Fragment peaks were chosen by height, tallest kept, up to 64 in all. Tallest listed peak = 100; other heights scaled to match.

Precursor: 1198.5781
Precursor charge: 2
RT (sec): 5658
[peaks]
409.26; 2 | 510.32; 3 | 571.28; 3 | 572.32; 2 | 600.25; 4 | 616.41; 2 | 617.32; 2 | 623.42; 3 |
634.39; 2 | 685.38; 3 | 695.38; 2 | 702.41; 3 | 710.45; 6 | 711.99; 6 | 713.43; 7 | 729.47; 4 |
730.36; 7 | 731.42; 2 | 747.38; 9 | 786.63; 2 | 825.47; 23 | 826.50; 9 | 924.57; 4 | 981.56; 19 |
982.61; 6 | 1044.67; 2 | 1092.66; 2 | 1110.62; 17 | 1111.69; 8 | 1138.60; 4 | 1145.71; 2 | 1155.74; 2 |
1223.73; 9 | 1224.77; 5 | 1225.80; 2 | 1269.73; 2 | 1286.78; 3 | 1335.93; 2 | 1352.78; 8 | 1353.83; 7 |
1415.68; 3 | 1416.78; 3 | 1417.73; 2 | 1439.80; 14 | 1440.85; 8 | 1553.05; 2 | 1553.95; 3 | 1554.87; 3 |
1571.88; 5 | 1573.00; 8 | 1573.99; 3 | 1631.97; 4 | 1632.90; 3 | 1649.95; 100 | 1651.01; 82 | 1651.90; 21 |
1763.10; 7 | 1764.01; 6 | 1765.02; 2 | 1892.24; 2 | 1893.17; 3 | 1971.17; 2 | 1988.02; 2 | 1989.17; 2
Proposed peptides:
1. FNNEEIPLSEIEGVDSTIYAR: high
Modifications: none
Formula: C105H162N26O38
Calculated mass: 2395.1543 Da
Precursor error: -5.3 ppm
Intensity explained: 79%
Cleavages seen: 12 of 20
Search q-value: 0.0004
Species: Mesomycoplasma hyopneumoniae
Neutral mass: 2395.142 Da
Peak assignments: y15 1649.95 | y15 isotope 1651.01 | y7 825.47 | y9 981.56 | y10 1110.62 | y13 1439.80 | y11 1223.73 | b6 747.38 | y13 isotope 1440.85 | y10 isotope 1111.69 | y12 1352.78 | b6-NH3 730.36 | y16 1763.10 | y12 isotope 1353.83 | y16 isotope 1764.01 | y9 isotope 982.61 | y6 710.45 | y11 isotope 1224.77 | b14 1571.88 | y15-H2O 1631.97 | y8 924.57 | b6-H2O 729.47 | b12 1415.68 | b14-H2O 1553.95 | y5 623.42 | b12 isotope 1416.78 | b11 1286.78 | y10-H2O 1092.66 | b6-NH3 isotope 731.42 | b5-NH3 617.32 | b5 634.39 | b10-H2O 1155.74 | b11-NH3 1269.73 | b18 isotope 1989.17 | b18 1988.02 | b5-H2O 616.41 | a10 1145.71 | b9 1044.67 | y3 409.26

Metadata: Species listed for the study: Mesomycoplasma hyopneumoniae 232 and Mycoplasma feriruminatoris. Whole-proteome label-free shotgun comparison of a slow-growing mycoplasma (M. hyopneumoniae) and a fast-growing one (M. feriruminatoris) to study proteome features linked to growth rate. Cells of each species were grown in their own medium, lysed with urea or SDS buffer, with two biological replicates per condition and species. Sample details: strain: 232; material: cells; medium: Hayflick medium without glucose with 0.5% sodium pyruvate; time: 48 h growth. Digestion of the proteins employed trypsin. Spectra from LTQ Orbitrap Velos, fragmentation method CID. Expect fragment mass errors of up to 0.5 m/z.